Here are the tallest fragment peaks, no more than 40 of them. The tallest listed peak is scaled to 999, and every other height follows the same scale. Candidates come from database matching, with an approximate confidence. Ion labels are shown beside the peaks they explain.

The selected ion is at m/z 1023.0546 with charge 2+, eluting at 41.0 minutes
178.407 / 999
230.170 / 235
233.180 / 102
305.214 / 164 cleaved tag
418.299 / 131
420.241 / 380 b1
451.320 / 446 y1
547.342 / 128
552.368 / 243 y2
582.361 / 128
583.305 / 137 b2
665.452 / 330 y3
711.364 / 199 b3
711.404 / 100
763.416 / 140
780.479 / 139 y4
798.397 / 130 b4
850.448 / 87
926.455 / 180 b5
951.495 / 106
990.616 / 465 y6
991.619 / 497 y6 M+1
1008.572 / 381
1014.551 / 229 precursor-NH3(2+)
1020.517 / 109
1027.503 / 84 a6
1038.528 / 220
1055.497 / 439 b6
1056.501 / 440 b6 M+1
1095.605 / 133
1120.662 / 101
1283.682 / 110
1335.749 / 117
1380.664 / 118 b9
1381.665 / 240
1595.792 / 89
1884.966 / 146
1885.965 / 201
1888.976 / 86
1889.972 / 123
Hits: {"[+304.2071]-DYQSQEPLDLTK[+304.2071]": 0.99}
PTMs: a TMTpro tag on the N-terminus and a TMTpro tag on K12
Precursor mass error: -1.3 ppm
Explained intensity: 52%
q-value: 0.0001
From protein: Cordon-bleu protein-like 1 (COBLL1, Q53SF7)
Location: 192-203
Taxon: Homo sapiens
Stretches of unproven order: P7-L8

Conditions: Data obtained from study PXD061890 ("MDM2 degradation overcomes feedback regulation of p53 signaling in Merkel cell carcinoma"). Sample from Homo sapiens. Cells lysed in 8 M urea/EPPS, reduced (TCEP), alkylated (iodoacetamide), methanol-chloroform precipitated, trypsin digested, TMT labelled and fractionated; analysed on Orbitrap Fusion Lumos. Proteins were subjected to digestion with trypsin. Instrument: Orbitrap Fusion Lumos, HCD.